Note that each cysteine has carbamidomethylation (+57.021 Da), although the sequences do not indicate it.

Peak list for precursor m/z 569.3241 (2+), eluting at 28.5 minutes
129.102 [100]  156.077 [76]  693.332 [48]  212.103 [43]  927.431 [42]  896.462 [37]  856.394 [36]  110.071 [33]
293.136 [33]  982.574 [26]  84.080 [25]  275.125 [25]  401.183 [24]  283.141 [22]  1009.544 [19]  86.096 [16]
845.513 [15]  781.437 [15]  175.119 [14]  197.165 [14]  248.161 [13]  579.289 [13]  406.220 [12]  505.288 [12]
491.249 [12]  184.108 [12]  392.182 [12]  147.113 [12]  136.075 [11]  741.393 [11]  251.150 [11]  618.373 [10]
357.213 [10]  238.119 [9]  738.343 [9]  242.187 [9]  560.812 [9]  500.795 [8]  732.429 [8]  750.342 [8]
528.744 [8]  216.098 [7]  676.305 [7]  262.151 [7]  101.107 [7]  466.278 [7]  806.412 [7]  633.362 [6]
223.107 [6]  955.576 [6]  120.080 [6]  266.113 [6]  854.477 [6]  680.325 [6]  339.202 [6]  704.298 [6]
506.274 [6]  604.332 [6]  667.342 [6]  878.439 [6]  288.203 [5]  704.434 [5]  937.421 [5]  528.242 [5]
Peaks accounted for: y1+ +H at 156.077; y2+ +H at 293.136; y3+ +I at 406.220; y4+ +V at 505.288; y5+ +L at 618.373; y6+ +Y at 781.437; y7+ +D at 896.462; y8+ +I at 1009.544; b2+ +KI at 242.187; b3+ +D at 357.213; b5+ +YL at 633.362; b6+ +V at 732.429; b7+ +I at 845.513; b8+ +H at 982.574; y2-H2O+ at 275.125; b3-H2O+ at 339.202; a1+ at 101.107; a6+ at 704.434; prec-NH3++ at 560.812; internal IDY at 392.182; internal DYLV at 491.249; immonium K-NH3 at 84.080; immonium L/I at 86.096; immonium H at 110.071; immonium Y at 136.075
Candidate: KIDYLVIHH
Confidence in the match: 99%
Modifications: none
Chemical formula: C54H84N14O13
Calculated mass: 1136.6342 Da
Precursor error: -0.5 ppm
Backbone bonds with an ion: 8 of 8
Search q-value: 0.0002
Specificity: one end was not made by the enzyme
Order taken from the database: none

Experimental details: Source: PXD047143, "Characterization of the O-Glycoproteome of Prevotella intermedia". Sample species: Prevotella intermedia ATCC 25611 = DSM 20706. Sample details: strain: ATCC 25611. The sample was digested using trypsin. What were the spectra measured on? Orbitrap Fusion Lumos.